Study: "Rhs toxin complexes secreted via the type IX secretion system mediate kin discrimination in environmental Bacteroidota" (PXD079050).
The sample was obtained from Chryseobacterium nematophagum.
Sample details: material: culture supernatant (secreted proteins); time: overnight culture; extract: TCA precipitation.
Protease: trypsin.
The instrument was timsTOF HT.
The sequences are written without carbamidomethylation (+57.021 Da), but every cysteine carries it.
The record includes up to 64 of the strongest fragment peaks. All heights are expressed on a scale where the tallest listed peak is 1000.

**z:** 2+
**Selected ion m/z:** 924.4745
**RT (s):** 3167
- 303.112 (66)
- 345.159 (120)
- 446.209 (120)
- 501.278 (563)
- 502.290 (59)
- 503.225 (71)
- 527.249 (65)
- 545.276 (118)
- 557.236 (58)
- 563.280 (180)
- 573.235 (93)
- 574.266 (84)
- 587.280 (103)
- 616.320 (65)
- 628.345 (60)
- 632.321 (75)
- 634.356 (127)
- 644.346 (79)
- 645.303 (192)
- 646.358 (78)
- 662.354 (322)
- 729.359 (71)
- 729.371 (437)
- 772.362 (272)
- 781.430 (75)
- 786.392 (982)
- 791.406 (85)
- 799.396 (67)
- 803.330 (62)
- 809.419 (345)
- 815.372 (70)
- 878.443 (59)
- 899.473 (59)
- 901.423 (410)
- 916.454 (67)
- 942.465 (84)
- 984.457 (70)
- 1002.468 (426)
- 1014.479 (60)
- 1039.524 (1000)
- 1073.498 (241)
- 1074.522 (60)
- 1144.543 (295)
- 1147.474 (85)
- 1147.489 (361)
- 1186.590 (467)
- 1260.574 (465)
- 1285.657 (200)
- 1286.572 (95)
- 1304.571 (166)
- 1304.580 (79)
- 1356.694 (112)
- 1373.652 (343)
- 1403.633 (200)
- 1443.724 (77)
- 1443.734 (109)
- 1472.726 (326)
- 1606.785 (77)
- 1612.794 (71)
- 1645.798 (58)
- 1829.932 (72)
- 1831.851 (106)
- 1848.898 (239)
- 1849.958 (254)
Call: AGLYSAVFPGLGQYYNK (high, 99%)
Elemental formula: C88H126N20O24; Calculated mass: 1846.9254 Da; Precursor mass error: +4.9 ppm; Intensity explained: 31%; Cleavages seen: 9 of 16
Peak assignments: 545.276 b6-H2O+; 563.280 b6+; 587.280 y4+; 634.356 a7+; 644.346 b7-H2O+; 662.354 b7+; 772.362 y6+; 791.406 b8-H2O+; 809.419 b8+; 942.465 y8+; 1039.524 y9+; 1186.590 y10+; 1285.657 y11+; 1356.694 y12+; 1443.724 y13+; 1606.785 y14+